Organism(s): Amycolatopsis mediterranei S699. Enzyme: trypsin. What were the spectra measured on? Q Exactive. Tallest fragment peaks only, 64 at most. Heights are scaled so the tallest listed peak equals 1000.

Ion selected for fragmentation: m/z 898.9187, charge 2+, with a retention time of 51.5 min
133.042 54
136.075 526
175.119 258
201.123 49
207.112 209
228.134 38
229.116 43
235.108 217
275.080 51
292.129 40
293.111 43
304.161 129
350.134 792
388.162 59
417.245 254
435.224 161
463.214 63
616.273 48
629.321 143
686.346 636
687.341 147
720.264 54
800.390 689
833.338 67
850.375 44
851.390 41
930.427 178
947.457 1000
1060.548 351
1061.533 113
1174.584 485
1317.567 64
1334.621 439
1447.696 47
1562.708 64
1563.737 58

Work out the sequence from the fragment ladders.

The 2+ precursor at m/z 898.9187 corresponds to a neutral mass of 1795.823 Da.

y ions: C-terminus first, starting mass water plus a proton (19.018):
y1 175.119: +156.101 = R
y2 304.161: +129.042 = E
y3 417.245: +113.084 = L/I
y5 629.321: +212.076 = a gap that could be D + P
y6 686.346: +57.025 = G
y7 800.390: +114.044 = N
y8 947.457: +147.067 = F
y9 1060.548: +113.091 = L/I
y10 1174.584: +114.036 = N
y11 1334.621: +160.037 = C(+57.02)
y12 1447.696: +113.075 = L/I
y13 1562.708: +115.012 = D
Intact peptide (MH+) less the final y ion: 234.12 = a gap that could be H + P

b fragments, read from the N-terminus, starting with one proton (1.007):
b2 235.108: +234.101 = a gap that could be A + Y, or F + S, or H + P
b3 350.134: +115.026 = D
b4 463.214: +113.080 = L/I
b ion 850.375: +387.161 = residues left unassigned

Combined: [gap 234.101]DLC[+57.0215]NLFNG[gap 212.076]LER. These steps give only the mass of each gap. Any L could be I.

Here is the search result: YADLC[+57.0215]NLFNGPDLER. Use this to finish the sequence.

234.101: YA, 234.100 by calculation
212.076: PD, 212.080 by calculation
Its calculated mass is 1795.820 Da, and the precursor gives 1795.823.

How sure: 99%
Peak annotations: 175.119 -> y1 | 304.161 -> y2 | 417.245 -> y3 | 629.321 -> y5 | 686.346 -> y6 | 800.390 -> y7 | 947.457 -> y8 | 1060.548 -> y9 | 1174.584 -> y10 | 1334.621 -> y11 | 1447.696 -> y12 | 1562.708 -> y13 | 235.108 -> b2 | 350.134 -> b3 | 463.214 -> b4 | 850.375 -> b7 | 930.427 -> y8-NH3 | 720.264 -> b6-NH3 | 207.112 -> a2 | 435.224 -> a4 | 201.123 -> internal DL-CO | 228.134 -> internal NL | 229.116 -> internal DL | 275.080 -> internal C[+57.0215]N | 388.162 -> internal LC[+57.0215]N | 133.042 -> imm. C(cam) | 136.075 -> imm. Y